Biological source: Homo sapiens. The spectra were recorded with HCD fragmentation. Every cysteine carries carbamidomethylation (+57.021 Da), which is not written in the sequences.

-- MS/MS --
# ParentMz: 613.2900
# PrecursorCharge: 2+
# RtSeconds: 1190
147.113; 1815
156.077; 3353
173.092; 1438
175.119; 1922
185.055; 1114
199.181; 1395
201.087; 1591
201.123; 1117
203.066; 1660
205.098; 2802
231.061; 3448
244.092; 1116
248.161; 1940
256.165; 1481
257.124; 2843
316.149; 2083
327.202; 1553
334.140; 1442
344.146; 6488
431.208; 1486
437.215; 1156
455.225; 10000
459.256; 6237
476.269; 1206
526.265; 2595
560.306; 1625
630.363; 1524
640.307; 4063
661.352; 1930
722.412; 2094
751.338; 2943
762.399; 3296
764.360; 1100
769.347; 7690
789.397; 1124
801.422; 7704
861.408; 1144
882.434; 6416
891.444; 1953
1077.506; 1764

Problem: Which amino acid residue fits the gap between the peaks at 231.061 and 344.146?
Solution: It works out to 113.085, which fits leucine or isoleucine (L/I) (residue mass 113.084).

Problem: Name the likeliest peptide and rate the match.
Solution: DDIIENAPTTH
Posterior probability: 99%

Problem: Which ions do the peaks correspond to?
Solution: 156.077 (y1+) | 203.066 (a2+) | 231.061 (b2+) | 244.092 (EN internal) | 257.124 (y2+) | 316.149 (a3+) | 344.146 (b3+) | 437.215 (y4-H2O+) | 455.225 (y4+) | 526.265 (y5+) | 640.307 (y6+) | 751.338 (y7-H2O+) | 769.347 (y7+) | 882.434 (y8+)

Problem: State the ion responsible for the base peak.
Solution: Ion y4+ is the peak at m/z 455.225: the last 4 residues (PTTH), charge 1+.

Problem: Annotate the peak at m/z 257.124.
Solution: m/z 257.124 is labelled y2+, which refers to the last 2 residues (TH), charge 1+.